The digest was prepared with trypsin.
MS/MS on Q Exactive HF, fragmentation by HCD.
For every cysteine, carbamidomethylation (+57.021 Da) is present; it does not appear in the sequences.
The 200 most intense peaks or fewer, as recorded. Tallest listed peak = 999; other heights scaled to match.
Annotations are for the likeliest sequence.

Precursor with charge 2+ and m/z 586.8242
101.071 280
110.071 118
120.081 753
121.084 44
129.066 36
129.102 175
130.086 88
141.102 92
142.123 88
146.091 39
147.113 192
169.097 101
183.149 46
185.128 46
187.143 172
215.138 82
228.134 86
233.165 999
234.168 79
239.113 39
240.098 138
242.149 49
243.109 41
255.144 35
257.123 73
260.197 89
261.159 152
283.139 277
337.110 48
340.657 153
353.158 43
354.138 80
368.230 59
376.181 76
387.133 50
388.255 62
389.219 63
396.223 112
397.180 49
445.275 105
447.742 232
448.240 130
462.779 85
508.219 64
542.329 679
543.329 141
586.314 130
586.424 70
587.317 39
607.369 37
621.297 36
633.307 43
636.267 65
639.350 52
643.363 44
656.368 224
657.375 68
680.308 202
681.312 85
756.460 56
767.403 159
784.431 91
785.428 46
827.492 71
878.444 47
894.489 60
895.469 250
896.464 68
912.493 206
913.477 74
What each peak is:
147.113 → y1 +K
260.197 → y2 +L
388.255 → y3 +Q
445.275 → y4 +G
542.329 → y5 +P
656.368 → y6 +N
784.431 → y7 +Q
912.493 → y8 +Q
261.159 → b2 +FI
389.219 → b3 +Q
129.102 → y1-H2O
130.086 → y1-NH3
639.350 → y6-NH3
767.403 → y7-NH3
895.469 → y8-NH3
233.165 → a2
242.149 → int IQ
243.109 → int QN
257.123 → int QQ
283.139 → int PGQ
396.223 → int PGQL
397.180 → int QNPG
101.071 → Q immonium
120.081 → F immonium
121.084 → F immonium 13C
234.168 → a2 13C
543.329 → y5 13C
657.375 → y6 13C
785.428 → y7 13C
896.464 → y8-NH3 13C
Peptide: FIQQNPGQLK [almost certain, 99%]
Error: -0.9 ppm
Bond coverage: 8 of 9
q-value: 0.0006
Observed mass: 1171.634 Da